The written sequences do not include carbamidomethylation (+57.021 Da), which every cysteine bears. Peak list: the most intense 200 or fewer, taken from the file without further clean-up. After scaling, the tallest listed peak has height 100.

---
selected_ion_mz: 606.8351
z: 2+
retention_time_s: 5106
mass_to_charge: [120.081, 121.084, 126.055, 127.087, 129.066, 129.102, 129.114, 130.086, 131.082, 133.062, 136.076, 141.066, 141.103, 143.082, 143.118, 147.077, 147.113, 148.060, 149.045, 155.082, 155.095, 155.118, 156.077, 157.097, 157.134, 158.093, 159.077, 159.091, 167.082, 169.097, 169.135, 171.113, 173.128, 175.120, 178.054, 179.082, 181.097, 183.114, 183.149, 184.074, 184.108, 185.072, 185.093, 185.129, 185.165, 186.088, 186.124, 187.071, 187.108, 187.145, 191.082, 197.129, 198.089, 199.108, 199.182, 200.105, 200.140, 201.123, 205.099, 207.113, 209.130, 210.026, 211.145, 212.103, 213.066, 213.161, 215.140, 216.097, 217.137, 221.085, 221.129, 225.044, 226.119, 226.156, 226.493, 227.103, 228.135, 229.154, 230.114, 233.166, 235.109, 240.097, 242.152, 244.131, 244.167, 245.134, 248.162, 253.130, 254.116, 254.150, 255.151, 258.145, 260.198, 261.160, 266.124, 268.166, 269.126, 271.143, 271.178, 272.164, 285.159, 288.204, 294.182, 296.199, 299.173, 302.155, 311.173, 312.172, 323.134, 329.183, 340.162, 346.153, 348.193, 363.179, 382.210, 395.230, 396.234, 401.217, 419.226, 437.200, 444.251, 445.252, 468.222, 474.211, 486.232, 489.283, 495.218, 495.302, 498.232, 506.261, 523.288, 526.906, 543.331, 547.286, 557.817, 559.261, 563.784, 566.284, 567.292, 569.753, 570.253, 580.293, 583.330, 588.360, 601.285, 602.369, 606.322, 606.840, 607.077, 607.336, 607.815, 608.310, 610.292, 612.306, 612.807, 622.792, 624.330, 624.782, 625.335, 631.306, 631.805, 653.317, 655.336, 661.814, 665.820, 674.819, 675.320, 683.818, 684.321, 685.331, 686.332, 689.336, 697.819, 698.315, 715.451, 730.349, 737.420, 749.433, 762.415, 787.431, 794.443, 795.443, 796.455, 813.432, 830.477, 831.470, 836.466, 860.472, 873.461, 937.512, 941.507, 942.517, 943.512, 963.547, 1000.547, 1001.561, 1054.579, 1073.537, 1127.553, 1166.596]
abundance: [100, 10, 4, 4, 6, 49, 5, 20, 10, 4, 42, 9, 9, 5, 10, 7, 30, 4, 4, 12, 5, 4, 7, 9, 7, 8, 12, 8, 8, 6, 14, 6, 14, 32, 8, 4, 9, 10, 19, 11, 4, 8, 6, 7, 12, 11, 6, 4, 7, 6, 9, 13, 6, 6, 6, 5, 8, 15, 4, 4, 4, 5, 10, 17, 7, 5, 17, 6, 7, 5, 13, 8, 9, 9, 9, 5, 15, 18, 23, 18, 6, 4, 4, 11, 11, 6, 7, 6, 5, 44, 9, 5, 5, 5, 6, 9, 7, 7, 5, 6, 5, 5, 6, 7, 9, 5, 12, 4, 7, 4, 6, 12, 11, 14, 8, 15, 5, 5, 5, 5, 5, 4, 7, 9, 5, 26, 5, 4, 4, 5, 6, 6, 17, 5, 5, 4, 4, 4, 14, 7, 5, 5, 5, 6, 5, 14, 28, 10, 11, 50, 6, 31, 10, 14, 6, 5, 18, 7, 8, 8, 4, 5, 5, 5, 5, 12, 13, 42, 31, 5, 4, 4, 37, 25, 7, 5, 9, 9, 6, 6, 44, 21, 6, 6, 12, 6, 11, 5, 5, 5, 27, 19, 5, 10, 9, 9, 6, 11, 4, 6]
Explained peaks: 147.113 is y1 +K, 248.162 is y2 +T, 395.230 is y3 +F, 523.288 is y4 +Q, 624.330 is y5 +T, 737.420 is y6 +I, 794.443 is y7 +G, 941.507 is y8 +F, 159.077 is b2 +GT, 272.164 is b3 +L, 419.226 is b4 +F, 129.102 is y1-H2O, 130.086 is y1-NH3, 506.261 is y4-NH3, 141.066 is b2-H2O, 254.150 is b3-H2O, 401.217 is b4-H2O, 131.082 is a2, 244.167 is a3, 120.081 is immonium F, 121.084 is immonium F isotope, 255.151 is b3-H2O isotope, 396.234 is y3 isotope, 625.335 is y5 isotope, 795.443 is y7 isotope, 942.517 is y8 isotope, 943.512 is y8 2nd isotope
Plausible peptides:
1) GTLFGITQFTK (prob. 99%)
Elemental formula: C57H89N13O16; Calculated monoisotopic mass: 1211.6550 Da; Explained intensity: 24%; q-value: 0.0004; Observed mass: 1211.656 Da; Residues the ladder does not order: G1-T2

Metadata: The sample was obtained from Sporothrix sp. EVs lyophilized, bead-lysed in 8 M urea, reduced (DTT), alkylated (iodoacetamide), trypsin-digested, stage-tip desalted; nanoLC C18 90-min gradient on Orbitrap Exploris 480, DDA with HCD. Digestion of the proteins employed trypsin. The fragmentation method was HCD, and the measurements were made on Orbitrap Exploris 480.